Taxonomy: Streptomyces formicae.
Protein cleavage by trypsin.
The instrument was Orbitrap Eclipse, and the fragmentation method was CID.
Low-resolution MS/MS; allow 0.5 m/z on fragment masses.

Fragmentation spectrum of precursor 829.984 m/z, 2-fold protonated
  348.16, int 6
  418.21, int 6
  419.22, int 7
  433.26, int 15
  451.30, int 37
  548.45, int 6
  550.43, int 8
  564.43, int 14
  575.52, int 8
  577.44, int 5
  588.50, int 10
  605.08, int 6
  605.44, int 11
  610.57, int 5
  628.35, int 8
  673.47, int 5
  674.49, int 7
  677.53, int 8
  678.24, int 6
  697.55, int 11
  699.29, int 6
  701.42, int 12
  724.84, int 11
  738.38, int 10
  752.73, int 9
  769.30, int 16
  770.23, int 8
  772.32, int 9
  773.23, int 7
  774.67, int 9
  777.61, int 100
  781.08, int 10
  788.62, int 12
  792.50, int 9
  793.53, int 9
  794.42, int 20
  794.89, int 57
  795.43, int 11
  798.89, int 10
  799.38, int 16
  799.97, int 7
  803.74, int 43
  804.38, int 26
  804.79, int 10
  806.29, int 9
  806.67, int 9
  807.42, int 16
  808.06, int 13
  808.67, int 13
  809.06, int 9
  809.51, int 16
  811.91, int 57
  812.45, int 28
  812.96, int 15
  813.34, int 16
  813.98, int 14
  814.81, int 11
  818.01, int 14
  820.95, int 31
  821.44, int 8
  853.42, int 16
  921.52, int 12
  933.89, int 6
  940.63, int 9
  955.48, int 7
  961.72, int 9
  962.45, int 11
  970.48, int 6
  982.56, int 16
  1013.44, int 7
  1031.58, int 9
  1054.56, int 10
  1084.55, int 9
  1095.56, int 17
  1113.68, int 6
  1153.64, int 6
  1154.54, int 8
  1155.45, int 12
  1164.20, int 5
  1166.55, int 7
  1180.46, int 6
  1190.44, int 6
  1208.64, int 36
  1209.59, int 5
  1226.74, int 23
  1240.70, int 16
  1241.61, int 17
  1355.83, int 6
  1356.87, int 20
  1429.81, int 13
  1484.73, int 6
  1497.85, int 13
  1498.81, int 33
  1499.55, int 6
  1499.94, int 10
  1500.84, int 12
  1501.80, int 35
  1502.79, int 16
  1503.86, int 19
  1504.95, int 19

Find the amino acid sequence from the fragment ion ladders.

Taking the precursor at m/z 829.984 with its charge of 2+, we get a neutral mass of 1657.953 Da.

We read the y series from the C-terminus, starting from water plus a proton (19.018):
y1 451.30: +432.28 = K(+304.21)
y2 564.43: +113.13 = L/I
y3 677.53: +113.10 = L/I
y4 806.67: +129.14 = E
y5 921.52: +114.85 = D
y6 1084.55: +163.03 = Y
y8 1226.74: +142.19 = maybe A + A
Remainder from the last y ion to MH+: 432.22 = Q with the terminal +304.21

For the b series, read from the N-terminus and start from a proton (1.007):
b1 433.26: +432.25 = Q with the terminal +304.21
b? 738.38: +305.12 = residues left unassigned
b? 853.42: +115.04 = D
b? 982.56: +129.14 = E
b? 1095.56: +113.00 = L/I
b? 1208.64: +113.08 = L/I
The whole peptide (MH+ - H2O) lies 432.31 above the last b ion, matching K(+304.21)

Result: (tmtpro)-Q[142.19]YDELLK(tmtpro), incomplete where a mass is shown. Any L could be I.

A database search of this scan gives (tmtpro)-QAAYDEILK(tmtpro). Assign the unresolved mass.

Gap 142.19 -> AA (142.074)
Total: 1657.954 Da calculated, 1657.953 Da from the precursor.

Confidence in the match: 99%
Peak assignments: 451.30 y1, 1208.64 b8, 820.95 parent-H2O²⁺, 1226.74 y8, 1095.56 b7, 982.56 b6, 853.42 b5, 433.26 b1, 564.43 y2, 921.52 y5, 738.38 b4, 806.67 y4, 1084.55 y6, 677.53 y3